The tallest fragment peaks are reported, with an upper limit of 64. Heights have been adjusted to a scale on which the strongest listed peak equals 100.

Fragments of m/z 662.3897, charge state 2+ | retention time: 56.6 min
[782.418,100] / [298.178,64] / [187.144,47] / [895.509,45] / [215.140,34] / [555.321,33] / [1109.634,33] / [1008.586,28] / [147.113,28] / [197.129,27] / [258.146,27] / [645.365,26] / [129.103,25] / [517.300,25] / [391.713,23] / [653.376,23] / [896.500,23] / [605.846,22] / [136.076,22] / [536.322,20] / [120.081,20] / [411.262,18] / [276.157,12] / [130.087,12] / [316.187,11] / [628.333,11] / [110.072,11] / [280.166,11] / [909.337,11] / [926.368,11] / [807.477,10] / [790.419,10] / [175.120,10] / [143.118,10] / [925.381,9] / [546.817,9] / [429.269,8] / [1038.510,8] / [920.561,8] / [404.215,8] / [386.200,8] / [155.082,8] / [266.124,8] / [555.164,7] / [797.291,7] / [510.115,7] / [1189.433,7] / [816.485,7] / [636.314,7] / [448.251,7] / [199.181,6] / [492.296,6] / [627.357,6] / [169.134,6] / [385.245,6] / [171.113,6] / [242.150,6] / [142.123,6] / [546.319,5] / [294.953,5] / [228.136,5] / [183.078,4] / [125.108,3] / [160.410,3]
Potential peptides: {"LTTLIHQLQEK": 0.99}
Mods: none; Bond coverage: 10 of 10; Species: Homo sapiens; Precursor neutral mass: 1322.765 Da; Order not fixed by the main ion series: none
Annotated peaks: y1+ (147.113); y2+ (276.157); y3+ (404.215); y4+ (517.300); y5+ (645.365); y6+ (782.418); y6++ (391.713); y7+ (895.509); y7++ (448.251); y8+ (1008.586); y9+ (1109.634); y9++ (555.321); y10++ (605.846); b2+ (215.140); b3+ (316.187); b4+ (429.269); b7+ (807.477); b8+ (920.561); y1-H2O+ (129.103); y1-NH3+ (130.087); y2-H2O+ (258.146); y5-NH3+ (628.333); y9-H2O++ (546.319); b2-H2O+ (197.129); b3-H2O+ (298.178); b4-H2O+ (411.262); a2+ (187.144); p-H2O++ (653.376); internal QL (242.150); internal HQ (266.124); internal LIHQ (492.296); H immonium (110.072)

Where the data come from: The specimen is from Homo sapiens. Fragmentation mode: HCD.